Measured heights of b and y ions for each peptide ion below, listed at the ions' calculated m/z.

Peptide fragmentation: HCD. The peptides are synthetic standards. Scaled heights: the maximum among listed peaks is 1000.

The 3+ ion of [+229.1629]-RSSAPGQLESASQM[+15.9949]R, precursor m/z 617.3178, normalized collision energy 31
175.119 130 y1
193.639 20 b1++
237.155 40 b2++
280.671 50 b3++
316.190 140 b4++
322.154 40 y2
364.716 90 b5++
386.271 10 b1
393.227 120 b6++
450.213 30 y3
457.256 1000 b7++
513.798 570 b8++
537.245 170 y4
560.335 10 b3
578.320 960 b9++
608.282 120 y5
610.290 80 y11++
621.836 280 b10++
657.354 160 b11++
695.314 450 y6
700.870 130 b12++
764.899 150 b13++
785.447 100 b6
824.357 420 y7
838.417 60 b14++
913.505 270 b7
937.441 220 y8
1026.589 60 b8
1122.521 40 y10
1155.632 50 b9
1219.574 30 y11

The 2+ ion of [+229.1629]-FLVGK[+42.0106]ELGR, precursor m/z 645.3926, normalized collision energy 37
175.119 580 y1
232.140 150 y2
345.224 670 y3
377.239 1000 b1
408.763 90 b5++
473.284 40 b6++
474.267 90 y4
490.323 770 b2
589.391 580 b3
644.373 80 y5
701.394 510 y6
800.462 450 y7
816.518 410 b5
913.547 540 y8
945.561 590 b6
1058.645 110 b7
1115.666 150 b8

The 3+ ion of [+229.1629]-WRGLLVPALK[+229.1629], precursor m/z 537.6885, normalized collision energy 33
286.679 40 b2++
315.190 20 b3++
329.228 1000 y4++
371.732 40 b4++
376.276 180 y1
378.763 30 y5++
428.274 380 b5++
477.808 930 b6++
489.360 270 y2
526.334 90 b7++
560.397 170 y3
561.853 120 b8++
618.395 40 b9++
657.450 480 y4
756.518 20 y5
855.540 60 b5
954.609 140 b6

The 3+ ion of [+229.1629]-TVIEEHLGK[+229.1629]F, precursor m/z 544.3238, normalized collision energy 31
166.086 10 y1
331.218 30 b1
415.758 100 y5++
430.286 110 b2
469.761 470 b6++
480.279 40 y6++
523.344 90 y2
526.303 60 b7++
543.370 160 b3
554.814 40 b8++
580.366 1000 y3
672.413 380 b4
693.450 640 y4
801.456 830 b5
830.509 40 y5
938.514 50 b6
959.551 20 y6

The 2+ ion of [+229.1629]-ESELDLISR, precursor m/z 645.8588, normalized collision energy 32
175.119 333 y1
262.151 83 y2
359.213 208 b1
446.245 42 b2
488.319 1000 y4
575.287 167 b3
688.371 83 b4
716.430 83 y6
803.398 708 b5
916.482 250 b6
932.505 125 y8
1029.567 83 b7
1116.599 83 b8

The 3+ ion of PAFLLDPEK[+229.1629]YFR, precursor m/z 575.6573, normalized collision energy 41
169.097 420 b2
175.119 150 y1
316.166 170 b3
322.187 20 y2
421.758 100 y4++
429.250 30 b4
485.251 20 y3
486.279 10 y5++
534.806 1000 y6++
592.319 40 y7++
648.861 50 y8++
705.403 40 y9++
778.937 40 y10++
814.456 30 y11++
842.509 20 y4
1068.604 190 y6
1183.631 30 y7
1296.715 20 y8

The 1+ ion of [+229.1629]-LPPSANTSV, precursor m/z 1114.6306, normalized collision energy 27
343.254 140 b1
440.307 40 b2
624.392 20 b4
675.331 20 y7
695.429 40 b5
772.384 1000 y8
809.472 30 b6
910.520 30 b7
997.552 30 b8

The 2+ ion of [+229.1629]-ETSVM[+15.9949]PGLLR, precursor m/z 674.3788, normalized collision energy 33
175.119 1000 y1
288.203 140 y2
359.213 630 b1
401.287 20 y3
460.260 220 b2
547.292 210 b3
555.361 270 y5
646.361 490 b4
702.397 60 y6
793.396 280 b5
801.465 30 y7
888.497 30 y8
947.471 40 b7
989.545 90 y9
1060.555 70 b8
1173.639 30 b9

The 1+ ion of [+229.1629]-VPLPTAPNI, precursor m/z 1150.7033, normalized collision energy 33
246.145 40 y2
329.239 1000 b1
343.198 580 y3
414.235 140 y4
426.291 190 b2
539.375 830 b3
612.335 520 y6
725.419 40 y7
737.476 290 b5
808.513 470 b6
822.472 290 y8
1019.609 30 b8

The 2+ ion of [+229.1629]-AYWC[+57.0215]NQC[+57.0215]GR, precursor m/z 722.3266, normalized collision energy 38
175.119 380 y1
232.140 180 y2
301.207 1000 b1
392.171 140 y3
464.271 810 b2
520.230 140 y4
634.273 140 y5
650.350 460 b3
794.303 270 y6
810.381 270 b4
924.424 230 b5
980.383 280 y7
1052.482 130 b6
1143.446 310 y8
1212.513 20 b7
1269.534 80 b8